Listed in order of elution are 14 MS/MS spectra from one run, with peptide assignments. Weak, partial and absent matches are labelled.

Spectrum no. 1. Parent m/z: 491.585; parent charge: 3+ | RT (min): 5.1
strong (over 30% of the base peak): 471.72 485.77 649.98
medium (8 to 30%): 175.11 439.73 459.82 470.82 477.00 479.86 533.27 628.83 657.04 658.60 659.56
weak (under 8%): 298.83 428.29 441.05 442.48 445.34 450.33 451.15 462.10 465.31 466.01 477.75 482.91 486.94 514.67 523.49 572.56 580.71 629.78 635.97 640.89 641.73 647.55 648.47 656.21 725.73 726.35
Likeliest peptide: [+304.2071]-VENTEENRR with a sodium ion in place of a proton (+21.982 Da); the site is not settled, probability 90%
Ion assignments:
175.11: y1
428.29: y3-NH3
445.34: y3
450.33: b5++
470.82: y7++
485.77: parent-H2O+++
533.27: b2
647.55: b3
648.47: b3 isotope
649.98: b8++

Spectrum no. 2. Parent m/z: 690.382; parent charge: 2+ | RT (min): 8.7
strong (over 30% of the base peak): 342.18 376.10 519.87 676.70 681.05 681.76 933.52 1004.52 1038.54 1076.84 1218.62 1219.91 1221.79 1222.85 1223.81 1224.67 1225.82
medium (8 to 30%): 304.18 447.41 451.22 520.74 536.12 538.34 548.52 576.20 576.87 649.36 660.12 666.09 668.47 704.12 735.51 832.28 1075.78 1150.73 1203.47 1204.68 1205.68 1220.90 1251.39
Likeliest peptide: [+304.2071]-AATGASGTNAVR, probability 80%
Ion assignments:
376.10: b1
447.41: b2
548.52: b3
681.76: parent-H2O++
735.51: a6
832.28: y9
933.52: y10
1004.52: y11
1205.68: b11

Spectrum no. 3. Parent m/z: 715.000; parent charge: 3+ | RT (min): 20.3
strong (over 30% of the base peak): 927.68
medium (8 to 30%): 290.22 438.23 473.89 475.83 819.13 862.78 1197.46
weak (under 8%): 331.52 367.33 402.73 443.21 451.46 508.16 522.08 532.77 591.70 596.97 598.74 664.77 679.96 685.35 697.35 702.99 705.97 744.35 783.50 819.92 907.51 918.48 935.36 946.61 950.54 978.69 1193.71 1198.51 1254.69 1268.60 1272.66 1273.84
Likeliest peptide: unassigned

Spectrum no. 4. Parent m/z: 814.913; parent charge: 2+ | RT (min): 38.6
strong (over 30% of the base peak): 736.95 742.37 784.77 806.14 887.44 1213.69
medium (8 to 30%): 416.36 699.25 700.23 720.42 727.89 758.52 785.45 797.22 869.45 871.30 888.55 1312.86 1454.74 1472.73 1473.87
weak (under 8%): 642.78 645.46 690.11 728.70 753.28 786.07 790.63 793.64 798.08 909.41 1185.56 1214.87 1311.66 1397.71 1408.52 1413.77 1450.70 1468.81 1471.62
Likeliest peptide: [+304.2071]-VNSDEVGGEALGR, carrying a sodium ion in place of a proton (+21.982 Da) at an undetermined site, probability 40%
Ion assignments:
416.36: y4
742.37: b4
758.52: y8
806.14: parent-H2O++
869.45: y9-H2O
871.30: b5
887.44: y9
888.55: y9 isotope
1185.56: a9
1213.69: b9
1214.87: b9 isotope
1397.71: b11
1454.74: b12

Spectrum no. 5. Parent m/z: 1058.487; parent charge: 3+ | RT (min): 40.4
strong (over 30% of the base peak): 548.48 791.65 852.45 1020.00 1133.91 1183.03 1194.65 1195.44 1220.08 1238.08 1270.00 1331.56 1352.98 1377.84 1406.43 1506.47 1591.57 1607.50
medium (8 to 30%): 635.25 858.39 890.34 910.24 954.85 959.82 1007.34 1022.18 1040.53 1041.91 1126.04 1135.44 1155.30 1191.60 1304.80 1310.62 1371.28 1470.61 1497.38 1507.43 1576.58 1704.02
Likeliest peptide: [+304.2071]-NAYN[+0.9840]QGLEC[+57.0215]DHGDEEGGDDGVSPK[+304.2071] as its M+1 isotope, probability 40%; [+304.2071]-N[+0.9840]AYNQGLEC[+57.0215]DHGDEEGGDDGVSPK[+304.2071] as its M+1 isotope, probability 35%; [+304.2071]-NAYNQ[+0.9840]GLEC[+57.0215]DHGDEEGGDDGVSPK[+304.2071] as its M+1 isotope, probability 10%
From protein: Inositol 1,4,5-trisphosphate-gated calcium channel ITPR2 (Itpr2, Q9Z329)
Ion assignments, taking the likeliest candidate:
548.48: y2
635.25: y3
791.65: y5
890.34: b13++
954.85: b14++
1133.91: b18++
1135.44: y9
1191.60: b19++
1220.08: b20++
1270.00: b21++
1377.84: y23++
1470.61: b10
1607.50: b11

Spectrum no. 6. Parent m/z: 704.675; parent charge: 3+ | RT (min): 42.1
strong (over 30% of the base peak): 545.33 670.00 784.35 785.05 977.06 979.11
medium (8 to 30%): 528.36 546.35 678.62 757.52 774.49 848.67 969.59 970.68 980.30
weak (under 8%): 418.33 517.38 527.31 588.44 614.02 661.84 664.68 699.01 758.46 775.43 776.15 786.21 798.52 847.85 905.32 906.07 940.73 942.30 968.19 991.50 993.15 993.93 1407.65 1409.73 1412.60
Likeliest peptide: [+304.2071]-LVAGEMGQNEPDQGGQR + a sodium ion in place of a proton (+21.982 Da) (site open), probability 40%
Ion assignments:
418.33: b1
517.38: b2
527.31: y5-H2O
528.36: y5-NH3
545.33: y5
546.35: y5 isotope
588.44: b3
670.00: y12++
699.01: parent-H2O+++
757.52: b5-NH3
758.46: b5-NH3 isotope
774.49: b5
784.35: b12++
798.52: y15++
847.85: y16++
848.67: b13++
969.59: b16++

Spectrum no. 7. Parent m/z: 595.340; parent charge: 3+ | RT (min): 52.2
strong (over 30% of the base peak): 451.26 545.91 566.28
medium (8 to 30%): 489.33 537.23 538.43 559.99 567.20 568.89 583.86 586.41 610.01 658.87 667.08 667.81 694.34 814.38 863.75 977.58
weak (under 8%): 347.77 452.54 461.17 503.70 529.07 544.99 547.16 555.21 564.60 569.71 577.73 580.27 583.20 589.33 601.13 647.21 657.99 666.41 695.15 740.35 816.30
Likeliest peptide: [+304.2071]-QLTSENLQS[+27.9949]K[+304.2071], probability 90%
PTMs: a TMTpro tag on the N-terminus, formylation on S9 and a TMTpro tag on K10
Share of listed intensity explained: 47%
Bond coverage: 6 of 9
From protein: Electron transfer flavoprotein-ubiquinone oxidoreductase, mitochondrial (Etfdh, Q921G7)
Order not shown by the fragments: Q1-T3, S4-E5
Ion assignments:
347.77: y3++
451.26: y1
461.17: y5++
489.33: b6++
545.91: b7++
566.28: y2
567.20: y2 isotope
610.01: b8++
647.21: b3
694.34: y3
695.15: y3 isotope
977.58: b6

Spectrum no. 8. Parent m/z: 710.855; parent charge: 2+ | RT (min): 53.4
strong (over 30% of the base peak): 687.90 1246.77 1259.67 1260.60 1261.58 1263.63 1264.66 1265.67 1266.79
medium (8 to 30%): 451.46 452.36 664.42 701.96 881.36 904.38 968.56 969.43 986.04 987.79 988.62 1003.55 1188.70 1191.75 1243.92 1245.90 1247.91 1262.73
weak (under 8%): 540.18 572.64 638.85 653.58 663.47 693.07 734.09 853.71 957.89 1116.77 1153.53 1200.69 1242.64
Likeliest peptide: [+304.2071]-FNS[+27.9949]SISYDR, probability 70%; [+304.2071]-FNSS[+27.9949]ISYDR, probability 15%
From protein: Argininosuccinate lyase (Asl, Q91YI0)
Ion assignments, taking the likeliest candidate:
452.36: b1
540.18: y4
663.47: b3-H2O
664.42: b3-NH3
701.96: parent-H2O++
968.56: b6
969.43: y8
1246.77: b8
1247.91: b8 isotope

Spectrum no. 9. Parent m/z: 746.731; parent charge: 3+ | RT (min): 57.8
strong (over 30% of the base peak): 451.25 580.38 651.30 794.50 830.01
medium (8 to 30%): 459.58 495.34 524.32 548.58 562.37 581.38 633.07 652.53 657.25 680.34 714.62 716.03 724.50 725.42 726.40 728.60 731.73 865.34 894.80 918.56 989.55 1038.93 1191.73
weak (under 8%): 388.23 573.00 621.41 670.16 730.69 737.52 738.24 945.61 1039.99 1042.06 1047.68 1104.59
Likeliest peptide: [+304.2071]-EAGEQVAS[+27.9949]SPAEVAEK[+304.2071], probability 65%; [+304.2071]-EAGEQVASS[+27.9949]PAEVAEK[+304.2071], probability 25%
From protein: 3-hydroxyisobutyrate dehydrogenase, mitochondrial (Hibadh, Q99L13)
Ion assignments, taking the likeliest candidate:
451.25: y1
495.34: b7++
524.32: y7++
562.37: b3
580.38: y2
581.38: y2 isotope
651.30: y3
680.34: b11++
794.50: b13++
830.01: b14++
918.56: b6
989.55: b7
1047.68: y7
1104.59: b8
1191.73: b9

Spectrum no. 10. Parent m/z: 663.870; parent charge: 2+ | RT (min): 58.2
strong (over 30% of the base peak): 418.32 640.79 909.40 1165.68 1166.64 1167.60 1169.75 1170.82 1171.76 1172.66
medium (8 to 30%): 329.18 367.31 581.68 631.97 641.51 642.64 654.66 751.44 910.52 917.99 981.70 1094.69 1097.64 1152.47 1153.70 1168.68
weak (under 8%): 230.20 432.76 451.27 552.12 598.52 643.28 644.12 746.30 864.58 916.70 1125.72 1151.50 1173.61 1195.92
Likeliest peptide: [+304.2071]-IYST[+27.9949]LAGNR, probability 20%; [+304.2071]-IYS[+27.9949]TLAGNR, probability 15%
Ion assignments, taking the likeliest candidate:
329.18: y3-NH3
418.32: b1
654.66: parent-H2O++
746.30: y7
909.40: y8
981.70: b6
1152.47: b8

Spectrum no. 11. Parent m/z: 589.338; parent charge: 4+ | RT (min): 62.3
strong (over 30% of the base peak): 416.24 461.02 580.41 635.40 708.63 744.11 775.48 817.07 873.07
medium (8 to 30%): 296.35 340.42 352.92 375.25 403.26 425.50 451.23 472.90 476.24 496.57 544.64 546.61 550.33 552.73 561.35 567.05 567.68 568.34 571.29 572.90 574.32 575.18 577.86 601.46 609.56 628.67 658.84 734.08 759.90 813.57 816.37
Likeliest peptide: [+304.2071]-AAESSVAPSREELLGTK[+304.2071] as its M+1 isotope, probability 50%
Ion assignments:
451.23: y1
552.73: b9++
609.56: y3
759.90: b12++
816.37: b13++
873.07: b14++

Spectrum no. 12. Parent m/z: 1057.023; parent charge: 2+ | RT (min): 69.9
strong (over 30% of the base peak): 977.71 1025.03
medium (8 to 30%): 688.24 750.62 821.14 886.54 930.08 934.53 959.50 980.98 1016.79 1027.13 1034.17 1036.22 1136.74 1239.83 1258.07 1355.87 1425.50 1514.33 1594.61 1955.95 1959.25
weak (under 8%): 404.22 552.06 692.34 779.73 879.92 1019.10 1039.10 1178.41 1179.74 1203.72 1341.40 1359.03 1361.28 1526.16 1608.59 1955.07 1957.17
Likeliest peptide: [+304.2071]-VDAT[+27.9949]EESDLAQQYGVR, probability 35%
Ion assignments:
404.22: b1
750.62: y6
934.53: y8
959.50: b6-H2O
977.71: b6
1136.74: y10
1179.74: b8
1594.61: y14

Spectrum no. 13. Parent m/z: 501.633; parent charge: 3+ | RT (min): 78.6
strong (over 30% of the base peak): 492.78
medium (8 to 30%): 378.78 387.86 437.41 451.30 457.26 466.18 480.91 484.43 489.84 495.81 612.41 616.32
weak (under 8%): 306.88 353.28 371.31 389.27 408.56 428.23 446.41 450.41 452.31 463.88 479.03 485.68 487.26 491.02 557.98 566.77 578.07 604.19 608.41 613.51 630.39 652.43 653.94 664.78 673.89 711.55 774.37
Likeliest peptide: unidentified

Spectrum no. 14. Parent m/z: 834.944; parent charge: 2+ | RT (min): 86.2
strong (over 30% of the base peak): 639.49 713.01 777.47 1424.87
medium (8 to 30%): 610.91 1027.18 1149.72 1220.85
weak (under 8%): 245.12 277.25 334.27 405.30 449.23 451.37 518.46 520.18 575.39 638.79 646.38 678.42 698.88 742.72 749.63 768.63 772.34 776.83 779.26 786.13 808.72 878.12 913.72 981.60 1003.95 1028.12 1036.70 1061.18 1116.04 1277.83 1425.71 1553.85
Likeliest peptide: [+304.2071]-EIVT[+27.9949]NFLAGFEP, probability 85%
PTMs: a TMTpro tag on the N-terminus and formylation on T4
Share of listed intensity explained: 24%
Bond coverage: 7 of 11
From protein: ATP synthase F(1) complex subunit alpha, mitochondrial (Atp5f1a, Q03265)
Order not shown by the fragments: E1-V3, T4-F6
Ion assignments:
245.12: y2
449.23: y4
520.18: y5
646.38: b3
1036.70: b6
1149.72: b7
1220.85: b8
1277.83: b9
1424.87: b10
1425.71: b10 isotope
1553.85: b11

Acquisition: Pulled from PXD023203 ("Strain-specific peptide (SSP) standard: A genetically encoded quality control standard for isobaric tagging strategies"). Sampled organism(s): Mus musculus. A TMTpro 16-plex reference sample built from liver proteomes of eight genetically divergent mouse strains serves as a standard to measure reporter-ion interference, using peptides carrying strain-specific missense variants. The same mixed standard was injected in triplicate with three acquisition methods (high-resolution MS2, SPS-MS3, real-time-search MS3), each with and without FAIMS ion mobility. Experimental condition: material: liver; mixed channels: liver from 8 mouse strains (129S1/SvImJ, A/J, C57BL/6J, CAST/EiJ, NOD/ShiLtJ, NZO/HlLtJ, PWK/PhJ, WSB/EiJ). Protease for the digest: trypsin. For these measurements the instrument was Orbitrap Eclipse and fragmentation was done by CID. Fragment tolerance: 0.5 m/z.